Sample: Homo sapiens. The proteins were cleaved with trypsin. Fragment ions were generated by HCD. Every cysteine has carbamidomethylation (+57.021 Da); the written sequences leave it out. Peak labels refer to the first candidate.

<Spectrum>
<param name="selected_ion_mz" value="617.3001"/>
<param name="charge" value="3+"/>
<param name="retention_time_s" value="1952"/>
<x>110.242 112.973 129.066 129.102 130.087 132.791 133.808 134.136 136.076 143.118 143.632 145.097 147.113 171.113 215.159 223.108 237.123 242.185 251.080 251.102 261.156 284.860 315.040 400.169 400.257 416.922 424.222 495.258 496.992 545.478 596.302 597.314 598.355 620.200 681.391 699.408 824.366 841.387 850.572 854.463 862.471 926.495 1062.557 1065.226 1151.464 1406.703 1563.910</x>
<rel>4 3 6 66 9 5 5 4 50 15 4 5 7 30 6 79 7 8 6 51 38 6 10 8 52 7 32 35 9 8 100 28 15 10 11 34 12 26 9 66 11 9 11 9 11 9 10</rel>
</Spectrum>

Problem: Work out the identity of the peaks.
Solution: y1 +K 147.113, y2 +N 261.156, y3 +Y 424.222, y4 +A 495.258, y5 +T 596.302, y7 +NM 841.387, y9 +YM[+15.9949] 1151.464, b2 +LK 242.185, b6 598.355, b7 +T 699.408, b8 +Y 862.471, y1-18 129.102, y1-17 130.087, y7-17 824.366, b7-18 681.391, internal GA 129.066, imm(Y) 136.076

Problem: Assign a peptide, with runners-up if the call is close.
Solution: LKGAEVTYM[+15.9949]NMTAYNK
Estimated confidence: 99%

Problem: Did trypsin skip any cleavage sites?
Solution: Yes, 1: after K2.

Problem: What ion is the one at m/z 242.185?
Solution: Peak at m/z 242.185, assigned b2: the first 2 residues (LK), charge 1+.

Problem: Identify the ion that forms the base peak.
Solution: The peak at m/z 596.302 comes from y5, that is, the last 5 residues (TAYNK), charge 1+.

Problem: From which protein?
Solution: Inactive phospholipase D5 (PLD5, Q8N7P1), residues 201 to 216.